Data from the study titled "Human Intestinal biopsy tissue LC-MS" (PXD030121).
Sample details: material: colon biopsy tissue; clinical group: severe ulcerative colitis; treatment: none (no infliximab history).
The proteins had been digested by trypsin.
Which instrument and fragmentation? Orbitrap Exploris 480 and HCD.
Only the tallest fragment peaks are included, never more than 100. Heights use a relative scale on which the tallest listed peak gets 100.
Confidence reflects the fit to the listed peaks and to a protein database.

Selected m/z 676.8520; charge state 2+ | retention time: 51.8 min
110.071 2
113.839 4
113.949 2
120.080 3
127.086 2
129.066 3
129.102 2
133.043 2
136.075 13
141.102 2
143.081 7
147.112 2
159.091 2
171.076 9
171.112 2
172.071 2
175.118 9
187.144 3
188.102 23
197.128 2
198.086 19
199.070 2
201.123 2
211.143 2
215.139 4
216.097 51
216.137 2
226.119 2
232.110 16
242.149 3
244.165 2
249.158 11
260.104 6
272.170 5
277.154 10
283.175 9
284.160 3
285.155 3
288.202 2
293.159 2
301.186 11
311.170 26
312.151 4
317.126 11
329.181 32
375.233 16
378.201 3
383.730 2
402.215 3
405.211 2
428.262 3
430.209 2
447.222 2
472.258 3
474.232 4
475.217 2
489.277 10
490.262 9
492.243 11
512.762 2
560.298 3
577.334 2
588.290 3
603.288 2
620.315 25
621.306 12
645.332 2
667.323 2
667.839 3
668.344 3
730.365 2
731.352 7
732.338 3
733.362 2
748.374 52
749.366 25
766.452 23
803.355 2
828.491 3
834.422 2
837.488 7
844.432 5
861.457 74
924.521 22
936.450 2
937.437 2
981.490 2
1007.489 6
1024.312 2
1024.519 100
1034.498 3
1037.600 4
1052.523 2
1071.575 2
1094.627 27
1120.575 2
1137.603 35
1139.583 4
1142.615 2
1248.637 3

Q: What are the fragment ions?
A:
| m/z | ion |
|---|---|
| 1024.52 | y_8 |
| 861.46 | y_7 |
| 748.37 | y_6 |
| 216.10 | b_2 |
| 1137.60 | y_9 |
| 329.18 | b_3 |
| 311.17 | b_3-H2O |
| 620.32 | y_5 |
| 188.10 | a_2 |
| 198.09 | b_2-H2O |
| 232.11 | int QM-CO |
| 375.23 | y_3 |
| 136.08 | Y immonium |
| 492.24 | b_4 |
| 249.16 | int LY-CO |
| 301.19 | a_3 |
| 277.15 | int LY |
| 489.28 | y_4 |
| 175.12 | y_1 |
| 731.35 | y_6-NH3 |
| 260.10 | int QM |
| 1007.49 | y_8-NH3 |
| 844.43 | y_7-NH3 |
| 474.23 | b_4-H2O |
| 312.15 | b_3-NH3 |
| 215.14 | int TL |
| 187.14 | int TL-CO |
| 668.34 | prec-H2O²⁺+i |
| 378.20 | int TLY |
| 242.15 | int LQ |
| 560.30 | y_9-H2O²⁺ |
| 667.84 | prec-H2O²⁺ |
| 1120.58 | y_9-NH3 |
| 730.37 | y_6-H2O |
| 199.07 | b_2-NH3 |
| 405.21 | int YLQ |
| 603.29 | y_5-NH3 |
| 288.20 | y_2 |
| 197.13 | int TL-H2O |
| 201.12 | int SL |
| 475.22 | b_4-NH3 |
| 512.76 | y_8²⁺ |

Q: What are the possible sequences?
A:
1. NTLYLQMNSLR	firm

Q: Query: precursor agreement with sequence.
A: The calculated value is m/z 676.8532, and the resulting error is -1.8 ppm.

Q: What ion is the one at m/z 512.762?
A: The peak at m/z 512.762 belongs to y_8²⁺, i.e. the last 8 residues (YLQMNSLR), charge 2+.

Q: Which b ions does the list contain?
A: b2, b3 and b4.

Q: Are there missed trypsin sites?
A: No missed sites.